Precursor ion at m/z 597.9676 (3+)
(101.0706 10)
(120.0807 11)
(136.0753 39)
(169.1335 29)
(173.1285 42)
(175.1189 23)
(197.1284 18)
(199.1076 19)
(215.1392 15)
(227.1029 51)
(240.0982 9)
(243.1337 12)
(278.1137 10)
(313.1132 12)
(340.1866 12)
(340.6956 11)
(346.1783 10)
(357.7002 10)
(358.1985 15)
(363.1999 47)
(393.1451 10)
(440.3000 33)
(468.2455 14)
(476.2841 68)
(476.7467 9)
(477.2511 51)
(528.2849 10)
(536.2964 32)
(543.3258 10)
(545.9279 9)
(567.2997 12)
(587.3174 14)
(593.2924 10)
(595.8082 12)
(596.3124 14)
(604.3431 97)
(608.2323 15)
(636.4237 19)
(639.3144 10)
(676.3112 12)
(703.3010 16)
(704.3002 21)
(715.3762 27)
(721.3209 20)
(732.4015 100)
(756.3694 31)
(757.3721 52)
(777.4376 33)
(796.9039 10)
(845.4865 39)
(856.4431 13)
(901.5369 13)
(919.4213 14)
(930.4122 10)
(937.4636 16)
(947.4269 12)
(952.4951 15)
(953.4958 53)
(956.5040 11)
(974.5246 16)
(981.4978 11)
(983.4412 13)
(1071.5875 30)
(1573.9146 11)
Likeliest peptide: YNDQSLPEIQQLSTR
Confidence: 99%
Mass error: +0.6 ppm
Bonds covered: 11 of 14
Protein: Uncharacterized protein (TGME49_309600, A0A125YR84)
Residues: 738-752
Organism: Toxoplasma gondii
Measured neutral mass: 1790.881 Da
What each peak is:
(101.0706 10) Imm-Q
(120.0807 11) ?
(136.0753 39) Imm-Y
(169.1335 29) ?
(173.1285 42) ?
(175.1189 23) y1
(197.1284 18) ?
(199.1076 19) PE-CO internal
(215.1392 15) EI-CO internal
(227.1029 51) PE internal
(240.0982 9) ?
(243.1337 12) EI internal
(278.1137 10) b2
(313.1132 12) ?
(340.1866 12) LPE internal
(340.6956 11) ?
(346.1783 10) y3-NH3
(357.7002 10) y6-H2O++
(358.1985 15) ?
(363.1999 47) y3
(393.1451 10) b3
(440.3000 33) ?
(468.2455 14) PEIQ internal
(476.2841 68) y4
(476.7467 9) ?
(477.2511 51) ?
(528.2849 10) ?
(536.2964 32) y9++
(543.3258 10) ?
(545.9279 9) ?
(567.2997 12) ?
(587.3174 14) y5-NH3
(593.2924 10) ?
(595.8082 12) ?
(596.3124 14) ?
(604.3431 97) y5
(608.2323 15) b5
(636.4237 19) ?
(639.3144 10) ?
(676.3112 12) ?
(703.3010 16) b6-H2O
(704.3002 21) b6-NH3
(715.3762 27) y6-NH3
(721.3209 20) b6
(732.4015 100) y6
(756.3694 31) ?
(757.3721 52) ?
(777.4376 33) ?
(796.9039 10) ?
(845.4865 39) y7
(856.4431 13) ?
(901.5369 13) ?
(919.4213 14) a8
(930.4122 10) ?
(937.4636 16) ?
(947.4269 12) b8
(952.4951 15) ?
(953.4958 53) ?
(956.5040 11) y8-H2O
(974.5246 16) y8
(981.4978 11) ?
(983.4412 13) ?
(1071.5875 30) y9
(1573.9146 11) ?

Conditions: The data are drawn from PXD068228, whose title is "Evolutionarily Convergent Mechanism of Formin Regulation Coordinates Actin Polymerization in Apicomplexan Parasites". The sample was prepared from Toxoplasma gondii ME49. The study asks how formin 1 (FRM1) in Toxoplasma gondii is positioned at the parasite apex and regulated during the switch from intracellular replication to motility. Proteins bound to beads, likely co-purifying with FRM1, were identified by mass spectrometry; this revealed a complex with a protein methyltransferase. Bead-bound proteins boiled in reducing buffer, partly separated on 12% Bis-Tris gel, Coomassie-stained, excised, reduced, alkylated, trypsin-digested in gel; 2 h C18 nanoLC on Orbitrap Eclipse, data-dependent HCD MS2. Recorded for this sample: strain: ME49; extract: in-gel tryptic digest. Proteolytic enzyme: trypsin. Run on Orbitrap Eclipse.